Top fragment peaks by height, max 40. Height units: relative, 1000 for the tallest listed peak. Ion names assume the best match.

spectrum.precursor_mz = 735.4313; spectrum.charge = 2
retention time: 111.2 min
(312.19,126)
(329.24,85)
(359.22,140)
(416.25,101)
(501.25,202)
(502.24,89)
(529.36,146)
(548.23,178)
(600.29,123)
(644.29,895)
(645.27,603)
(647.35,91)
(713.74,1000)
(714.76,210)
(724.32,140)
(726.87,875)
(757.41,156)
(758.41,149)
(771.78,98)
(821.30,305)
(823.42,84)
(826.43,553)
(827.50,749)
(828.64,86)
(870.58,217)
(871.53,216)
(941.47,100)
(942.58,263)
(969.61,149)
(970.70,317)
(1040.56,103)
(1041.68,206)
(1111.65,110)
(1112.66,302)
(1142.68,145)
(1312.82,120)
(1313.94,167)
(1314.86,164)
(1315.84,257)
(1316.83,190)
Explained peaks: y3 (329.24); y5 (501.25); y6 (600.29); y8 (826.43); y9 (941.47); y11 (1111.65); b1 (359.22); b2 (416.25); b3 (529.36); b4 (644.29); b5 (757.41); b6 (870.58); b7 (969.61); b8 (1040.56); y3-NH3 (312.19); precursor-H2O(2+) (726.87); y5 M+1 (502.24)
Candidates:
1. [TMT6plex]-EGIDILVATPGR, 99%
Error: +1.9 ppm; Share of listed intensity explained: 41%; Bond coverage: 9 of 11; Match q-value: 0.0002; Source protein: RNA helicase (PAPYR_7785, A0ABQ8UFG0); Position in protein: 590-601; Organism: Paratrimastix pyriformis

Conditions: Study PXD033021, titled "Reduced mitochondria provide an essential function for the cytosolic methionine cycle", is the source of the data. Sample: Paratrimastix pyriformis. Sample details: material: cells; tmt channels: differential centrifugation subcellular fractions (LOPIT). enzyme=trypsin. MS/MS on Orbitrap Fusion, fragmentation by CID. Fragment tolerance: 0.5 m/z.